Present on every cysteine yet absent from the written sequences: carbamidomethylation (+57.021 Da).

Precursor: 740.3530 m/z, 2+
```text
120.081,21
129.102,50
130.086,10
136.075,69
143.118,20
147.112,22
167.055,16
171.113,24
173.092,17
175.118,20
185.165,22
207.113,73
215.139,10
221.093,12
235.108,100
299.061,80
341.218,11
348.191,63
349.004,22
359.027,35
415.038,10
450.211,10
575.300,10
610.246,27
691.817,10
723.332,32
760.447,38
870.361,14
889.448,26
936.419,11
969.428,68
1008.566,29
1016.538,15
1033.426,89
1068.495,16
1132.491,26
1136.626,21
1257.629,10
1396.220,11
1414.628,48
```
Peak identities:
147.112 → y1
450.211 → y4
610.246 → y5
723.332 → y6
870.361 → y7
1033.426 → y8
1132.491 → y9
235.108 → b2
348.191 → b3
129.102 → y1-H2O
130.086 → y1-NH3
969.428 → y8-CH4SO
1068.495 → y9-CH4SO
207.113 → a2
136.075 → imm. Y
Proposed sequence: AYLVYM(ox)ICSSEK
Est. probability: 90%
Elemental formula: C65H102N14O21S2
Calculated monoisotopic mass: 1478.6785 Da
Error: +8.7 ppm
Backbone bonds with an ion: 8 of 11
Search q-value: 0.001
From protein: Proline dehydrogenase 1, mitochondrial (slgA, Q04499)
Neutral mass: 1478.691 Da
Order not fixed by the main ion series: A1-Y2, S9-E11

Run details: Sample organism: Drosophila melanogaster. Sample conditions: strain: w1118; material: sperm from seminal vesicles; time: 7 days old; medium: cornmeal medium. Proteolysis was carried out with trypsin. Run on Q Exactive.